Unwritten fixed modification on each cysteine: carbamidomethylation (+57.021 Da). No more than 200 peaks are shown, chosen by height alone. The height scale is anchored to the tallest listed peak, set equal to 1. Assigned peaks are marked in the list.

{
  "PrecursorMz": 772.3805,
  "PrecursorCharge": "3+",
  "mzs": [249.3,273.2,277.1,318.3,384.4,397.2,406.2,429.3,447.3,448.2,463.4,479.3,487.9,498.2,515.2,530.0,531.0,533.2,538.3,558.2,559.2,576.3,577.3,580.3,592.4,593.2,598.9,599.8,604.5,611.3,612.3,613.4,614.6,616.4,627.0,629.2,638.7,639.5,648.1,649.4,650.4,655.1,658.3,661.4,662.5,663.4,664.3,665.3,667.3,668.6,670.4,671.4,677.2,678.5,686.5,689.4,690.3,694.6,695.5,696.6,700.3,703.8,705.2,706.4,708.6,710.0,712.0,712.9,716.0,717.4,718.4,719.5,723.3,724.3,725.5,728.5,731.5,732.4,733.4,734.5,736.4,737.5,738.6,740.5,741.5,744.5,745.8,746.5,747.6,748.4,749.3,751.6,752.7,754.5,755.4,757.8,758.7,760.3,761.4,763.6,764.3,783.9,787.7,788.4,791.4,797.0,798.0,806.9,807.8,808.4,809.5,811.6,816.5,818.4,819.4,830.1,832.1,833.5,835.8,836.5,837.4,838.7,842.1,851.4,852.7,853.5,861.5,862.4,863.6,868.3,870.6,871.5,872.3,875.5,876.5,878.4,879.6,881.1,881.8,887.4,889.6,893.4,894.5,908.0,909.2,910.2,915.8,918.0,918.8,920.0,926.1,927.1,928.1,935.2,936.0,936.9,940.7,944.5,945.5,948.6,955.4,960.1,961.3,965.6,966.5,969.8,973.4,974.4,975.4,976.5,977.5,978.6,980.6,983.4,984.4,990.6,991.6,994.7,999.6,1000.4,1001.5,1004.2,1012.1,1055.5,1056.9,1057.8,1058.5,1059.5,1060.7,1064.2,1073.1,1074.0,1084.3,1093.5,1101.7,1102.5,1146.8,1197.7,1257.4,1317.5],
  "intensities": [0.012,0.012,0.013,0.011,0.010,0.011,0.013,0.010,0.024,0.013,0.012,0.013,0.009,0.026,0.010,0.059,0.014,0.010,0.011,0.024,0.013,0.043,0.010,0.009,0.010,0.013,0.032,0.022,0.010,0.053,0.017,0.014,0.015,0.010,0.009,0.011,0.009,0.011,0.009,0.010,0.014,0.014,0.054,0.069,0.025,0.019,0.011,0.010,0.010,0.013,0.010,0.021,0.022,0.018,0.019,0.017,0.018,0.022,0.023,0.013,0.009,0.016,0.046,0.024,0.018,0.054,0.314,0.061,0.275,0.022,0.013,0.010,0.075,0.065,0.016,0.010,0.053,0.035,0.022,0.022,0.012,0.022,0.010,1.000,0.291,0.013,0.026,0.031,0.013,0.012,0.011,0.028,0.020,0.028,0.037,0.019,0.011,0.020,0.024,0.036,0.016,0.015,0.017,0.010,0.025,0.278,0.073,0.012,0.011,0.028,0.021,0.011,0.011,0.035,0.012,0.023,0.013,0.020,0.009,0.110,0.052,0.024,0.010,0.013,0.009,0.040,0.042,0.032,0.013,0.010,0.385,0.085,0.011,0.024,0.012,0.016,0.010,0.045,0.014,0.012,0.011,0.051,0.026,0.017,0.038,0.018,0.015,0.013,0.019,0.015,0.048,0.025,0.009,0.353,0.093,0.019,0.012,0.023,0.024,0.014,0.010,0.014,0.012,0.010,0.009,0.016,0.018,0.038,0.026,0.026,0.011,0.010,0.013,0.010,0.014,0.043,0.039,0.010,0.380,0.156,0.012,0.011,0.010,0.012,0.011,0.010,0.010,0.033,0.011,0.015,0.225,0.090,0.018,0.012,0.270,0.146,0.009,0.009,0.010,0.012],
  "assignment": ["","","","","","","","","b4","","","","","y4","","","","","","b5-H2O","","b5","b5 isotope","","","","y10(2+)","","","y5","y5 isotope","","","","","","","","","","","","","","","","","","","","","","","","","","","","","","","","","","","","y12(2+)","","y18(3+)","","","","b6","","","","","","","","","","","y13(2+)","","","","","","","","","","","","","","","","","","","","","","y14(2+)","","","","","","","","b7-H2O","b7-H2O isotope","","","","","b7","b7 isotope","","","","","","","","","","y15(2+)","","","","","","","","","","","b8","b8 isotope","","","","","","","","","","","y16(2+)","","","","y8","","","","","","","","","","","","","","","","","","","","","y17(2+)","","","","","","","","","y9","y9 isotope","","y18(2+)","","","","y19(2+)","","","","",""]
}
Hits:
1) LGFEEFLGPEHDGYIITSYK, almost certain, 99%
Modified residues: none
Monoisotopic mass: 2314.1158 Da
Precursor error: +1.7 ppm
Share of listed intensity explained: 51%
Precursor neutral mass: 2314.120 Da
Order taken from the database: P9-E10, G13-I15, T17-K20

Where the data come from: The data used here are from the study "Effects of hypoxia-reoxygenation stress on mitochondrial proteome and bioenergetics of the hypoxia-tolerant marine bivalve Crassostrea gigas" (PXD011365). The sample was obtained from Magallana gigas. Sample conditions: material: gill mitochondria; extract: phosphoprotein-enriched mitochondrial proteins. Digestion of the proteins employed trypsin. Expect fragment mass errors of up to 0.5 m/z.